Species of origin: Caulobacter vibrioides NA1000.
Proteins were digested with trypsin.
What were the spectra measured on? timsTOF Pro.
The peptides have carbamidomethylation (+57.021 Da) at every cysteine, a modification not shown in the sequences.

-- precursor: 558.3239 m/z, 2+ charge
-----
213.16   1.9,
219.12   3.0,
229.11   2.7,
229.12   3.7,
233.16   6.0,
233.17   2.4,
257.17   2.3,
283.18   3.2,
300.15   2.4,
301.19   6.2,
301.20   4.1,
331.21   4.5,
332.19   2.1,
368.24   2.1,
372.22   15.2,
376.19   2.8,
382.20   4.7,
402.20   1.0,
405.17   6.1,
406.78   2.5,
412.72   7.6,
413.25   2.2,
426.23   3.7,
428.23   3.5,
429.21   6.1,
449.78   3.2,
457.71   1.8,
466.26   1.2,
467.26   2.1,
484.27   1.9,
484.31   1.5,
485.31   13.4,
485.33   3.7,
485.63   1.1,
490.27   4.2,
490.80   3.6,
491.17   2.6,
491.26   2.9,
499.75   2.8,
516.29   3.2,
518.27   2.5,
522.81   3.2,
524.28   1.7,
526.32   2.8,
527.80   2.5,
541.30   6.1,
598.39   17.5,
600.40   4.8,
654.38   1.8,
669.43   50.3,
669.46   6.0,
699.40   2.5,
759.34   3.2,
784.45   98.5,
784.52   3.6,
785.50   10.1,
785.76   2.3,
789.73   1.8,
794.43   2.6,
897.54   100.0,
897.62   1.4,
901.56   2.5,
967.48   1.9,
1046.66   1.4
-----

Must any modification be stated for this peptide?
Negative.

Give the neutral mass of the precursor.
(m/z − 1.00728) × 2 = 1114.633 Da.

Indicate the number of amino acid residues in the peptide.
11 residues long.

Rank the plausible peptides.
AFIDALLAGPK
How sure: 99%

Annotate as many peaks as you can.
283.18 [y3-H2O], 300.15 [int IDA], 301.19 [y3], 332.19 [b3], 372.22 [y4], 429.21 [b4-H2O], 485.31 [y5], 490.27 [a5], 518.27 [b5], 522.81 [y10 2+], 598.39 [y6], 669.43 [y7], 784.45 [y8], 897.54 [y9]

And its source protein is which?
Methylenetetrahydrofolate--tRNA-(uracil-5-)-methyltransferase TrmFO (trmFO, Q9A566), residues 224 to 234.